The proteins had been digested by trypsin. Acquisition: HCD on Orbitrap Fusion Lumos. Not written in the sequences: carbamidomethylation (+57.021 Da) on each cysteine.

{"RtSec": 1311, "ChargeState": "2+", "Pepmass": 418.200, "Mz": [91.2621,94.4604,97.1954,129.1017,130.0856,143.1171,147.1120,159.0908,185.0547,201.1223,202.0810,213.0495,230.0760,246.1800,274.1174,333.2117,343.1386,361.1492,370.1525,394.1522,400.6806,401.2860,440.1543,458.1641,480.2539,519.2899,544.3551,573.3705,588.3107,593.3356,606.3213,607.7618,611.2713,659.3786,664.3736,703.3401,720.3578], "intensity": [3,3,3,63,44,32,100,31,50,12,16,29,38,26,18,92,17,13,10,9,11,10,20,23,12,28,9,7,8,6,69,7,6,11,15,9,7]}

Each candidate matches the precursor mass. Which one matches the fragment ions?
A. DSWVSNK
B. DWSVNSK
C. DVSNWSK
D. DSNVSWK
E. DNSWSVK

The answer is E, DNSWSVK.

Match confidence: very strong
Interpreted peaks: 129.1017 is y1-H2O, 130.0856 is y1-NH3, 147.1120 is y1, 159.0908 is immonium W, 202.0810 is a2, 213.0495 is b2-NH3, 230.0760 is b2, 246.1800 is y2, 274.1174 is internal SW, 333.2117 is y3, 343.1386 is internal SWS-H2O, 361.1492 is internal SWS, 519.2899 is y4, 588.3107 is y5-H2O, 606.3213 is y5, 703.3401 is y6-NH3, 720.3578 is y6